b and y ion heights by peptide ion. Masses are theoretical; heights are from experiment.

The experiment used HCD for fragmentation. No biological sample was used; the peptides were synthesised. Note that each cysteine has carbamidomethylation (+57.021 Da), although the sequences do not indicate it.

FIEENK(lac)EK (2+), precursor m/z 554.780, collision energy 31
147.113 (116) "y1", 261.160 (220) "b2", 276.155 (62) "y2", 295.661 (3) "y4 2+", 360.182 (4) "y5 2+", 390.202 (18) "b3", 424.703 (8) "y6 2+", 476.271 (77) "y3"
590.314 (114) "y4", 633.288 (11) "b5", 719.357 (218) "y5", 848.400 (1000) "y6", 961.484 (135) "y7"

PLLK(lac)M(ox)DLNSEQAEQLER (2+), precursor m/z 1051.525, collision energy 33
175.119 (325) "y1", 211.144 (1000) "b2", 304.162 (155) "y2", 324.228 (386) "b3", 417.246 (170) "y3", 524.344 (286) "b4", 545.304 (264) "y4", 671.380 (70) "b5"
674.347 (200) "y5", 745.384 (300) "y6", 786.407 (186) "b6", 873.442 (279) "y7", 889.915 (42) "y14 2+", 899.491 (46) "b7", 1002.485 (206) "y8", 1013.534 (53) "b8"
1089.517 (559) "y9", 1203.560 (742) "y10", 1229.608 (26) "b10", 1316.644 (417) "y11", 1431.671 (528) "y12", 1557.746 (32) "b13", 1578.706 (243) "y13", 1778.823 (77) "y14"
1891.907 (26) "y15"

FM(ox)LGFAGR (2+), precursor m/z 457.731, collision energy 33
175.119 (300) "y1", 232.140 (66) "y2", 295.111 (200) "b2", 303.178 (83) "y3", 384.197 (17) "y7 2+", 408.195 (14) "b3", 450.246 (91) "y4", 507.267 (608) "y5"
620.352 (1000) "y6", 767.387 (61) "y7"

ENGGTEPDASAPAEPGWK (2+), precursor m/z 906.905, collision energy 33
147.113 (52) "y1", 244.093 (62) "b2", 301.114 (22) "b3", 333.192 (61) "y2", 358.136 (21) "b4", 390.214 (38) "y3", 459.183 (30) "b5", 487.266 (1000) "y4"
588.226 (24) "b6", 613.296 (65) "y12 2+", 616.309 (72) "y5", 784.399 (598) "y7", 855.436 (167) "y8", 942.468 (129) "y9", 1013.505 (146) "y10", 1128.532 (59) "y11"
1225.585 (757) "y12", 1354.627 (61) "y13"